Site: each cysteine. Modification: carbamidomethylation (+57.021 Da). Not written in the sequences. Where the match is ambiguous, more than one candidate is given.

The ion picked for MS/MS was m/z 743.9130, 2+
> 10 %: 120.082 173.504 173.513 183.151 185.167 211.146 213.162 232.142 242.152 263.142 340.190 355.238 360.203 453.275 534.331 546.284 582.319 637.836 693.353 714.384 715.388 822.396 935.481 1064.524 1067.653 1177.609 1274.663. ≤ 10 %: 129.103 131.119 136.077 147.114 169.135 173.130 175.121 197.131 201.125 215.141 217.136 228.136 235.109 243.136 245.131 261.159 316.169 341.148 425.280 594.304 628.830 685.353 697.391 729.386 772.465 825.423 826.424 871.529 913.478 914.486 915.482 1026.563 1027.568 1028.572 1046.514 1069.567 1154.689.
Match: IVPLEIEFWQGR
Confidence: almost certain
Precursor error: +9.0 ppm
Intensity explained: 71%
Bonds covered: 10 of 11
Protein match: Pyridoxamine 5'-phosphate oxidase (PDX3, P38075)
Position in protein: 191-202
Species: Saccharomyces cerevisiae
Order not fixed by the main ion series: I1-V2
Fragment annotation: 120.082 -> imm(F), 169.135 -> int VP-CO, 175.121 -> y1, 183.151 -> int PL-CO, 185.167 -> a2, 197.131 -> int VP, 211.146 -> int PL, 213.162 -> b2, 215.141 -> int LE-CO, 232.142 -> y2, 243.136 -> int LE, 340.190 -> int PLE, 360.203 -> y3, 453.275 -> int PLEI, 534.331 -> b5-H2O, 546.284 -> y4, 582.319 -> int PLEIE, 628.830 -> y10-H2O^2+, 637.836 -> y10^2+, 693.353 -> y5, 729.386 -> int PLEIEF, 822.396 -> y6, 935.481 -> y7, 1046.514 -> y8-H2O, 1064.524 -> y8, 1177.609 -> y9, 1274.663 -> y10

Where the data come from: The sample comes from Saccharomyces cerevisiae. For digestion, trypsin was used. The spectra were recorded with HCD fragmentation.